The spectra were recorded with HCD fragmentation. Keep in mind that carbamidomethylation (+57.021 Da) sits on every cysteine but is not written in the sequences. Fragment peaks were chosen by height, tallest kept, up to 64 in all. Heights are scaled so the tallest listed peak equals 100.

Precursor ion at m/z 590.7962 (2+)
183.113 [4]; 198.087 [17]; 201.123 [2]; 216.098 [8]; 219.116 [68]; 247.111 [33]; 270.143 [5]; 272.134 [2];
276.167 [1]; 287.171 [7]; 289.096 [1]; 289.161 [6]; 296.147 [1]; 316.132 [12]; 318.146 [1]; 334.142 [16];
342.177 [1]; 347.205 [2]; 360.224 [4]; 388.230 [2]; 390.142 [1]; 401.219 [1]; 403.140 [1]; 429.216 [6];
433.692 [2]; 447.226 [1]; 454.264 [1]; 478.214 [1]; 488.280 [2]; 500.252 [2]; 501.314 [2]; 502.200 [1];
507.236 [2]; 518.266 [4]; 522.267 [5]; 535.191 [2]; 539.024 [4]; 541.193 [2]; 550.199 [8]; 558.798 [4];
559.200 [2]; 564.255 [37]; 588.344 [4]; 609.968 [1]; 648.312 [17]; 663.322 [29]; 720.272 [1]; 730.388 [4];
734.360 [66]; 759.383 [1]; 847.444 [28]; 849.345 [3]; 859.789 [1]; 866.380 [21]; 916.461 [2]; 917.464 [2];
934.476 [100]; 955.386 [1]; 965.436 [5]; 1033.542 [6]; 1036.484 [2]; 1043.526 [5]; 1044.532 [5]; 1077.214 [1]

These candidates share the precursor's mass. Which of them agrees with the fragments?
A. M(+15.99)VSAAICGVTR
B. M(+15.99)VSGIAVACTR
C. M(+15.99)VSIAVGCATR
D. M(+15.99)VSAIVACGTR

C

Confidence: very high
Peaks accounted for: 183.113 b2-CH4SO | 201.123 int SI | 219.116 a2 | 247.111 b2 | 270.143 b3-CH4SO | 276.167 y2 | 289.096 int GCA | 316.132 b3-H2O | 334.142 b3 | 347.205 y3 | 390.142 int GCAT | 429.216 b4-H2O | 447.226 b4 | 454.264 b5-CH4SO | 500.252 b5-H2O | 507.236 y4 | 518.266 b5 | 558.798 parent-CH4SO++ | 564.255 y5 | 663.322 y6 | 734.360 y7 | 847.444 y8 | 916.461 y9-H2O | 917.464 y9-H2O isotope | 934.476 y9 | 1033.542 y10